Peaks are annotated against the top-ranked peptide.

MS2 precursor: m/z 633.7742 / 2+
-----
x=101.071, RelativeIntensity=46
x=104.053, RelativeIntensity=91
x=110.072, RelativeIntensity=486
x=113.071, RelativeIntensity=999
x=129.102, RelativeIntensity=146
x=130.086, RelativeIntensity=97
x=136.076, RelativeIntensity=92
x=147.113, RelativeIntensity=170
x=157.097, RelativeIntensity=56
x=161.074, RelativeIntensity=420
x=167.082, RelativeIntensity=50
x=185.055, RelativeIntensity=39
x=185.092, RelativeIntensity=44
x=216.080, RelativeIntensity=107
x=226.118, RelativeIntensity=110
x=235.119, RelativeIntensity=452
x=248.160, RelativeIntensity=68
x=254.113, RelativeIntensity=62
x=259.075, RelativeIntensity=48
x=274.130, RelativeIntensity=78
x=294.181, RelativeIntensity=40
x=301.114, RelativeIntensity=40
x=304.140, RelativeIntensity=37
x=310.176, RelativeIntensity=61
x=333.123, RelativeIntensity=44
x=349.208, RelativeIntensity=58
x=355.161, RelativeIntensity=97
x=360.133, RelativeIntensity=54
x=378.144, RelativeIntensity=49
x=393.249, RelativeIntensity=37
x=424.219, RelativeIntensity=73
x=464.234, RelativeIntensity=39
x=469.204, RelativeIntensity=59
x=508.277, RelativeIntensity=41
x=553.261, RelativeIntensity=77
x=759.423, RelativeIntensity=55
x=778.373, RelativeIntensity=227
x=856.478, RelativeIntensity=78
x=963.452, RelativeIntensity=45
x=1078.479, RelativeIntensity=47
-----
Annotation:
778.373	y6
147.113	y1
129.102	y1-H2O
130.086	y1-NH3
136.076	imm. Y
104.053	imm. M
553.261	y4
424.219	y3
310.176	y2
101.071	imm. Q
963.452	y8
333.123	a3
Assignment: (+42.01)-M(+15.99)NGQPQENYK (prob. 0.85)
Share of listed intensity explained: 24% | Backbone bonds with an ion: 6 of 9 | Residues the ladder does not order: M1-N2, G3-Q4, P5-Q6

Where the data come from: The sample analysed here came from Rattus norvegicus. Recorded for this sample: method: nanoLC-MS/MS, data-dependent acquisition, label-free. Digestion was done with trypsin.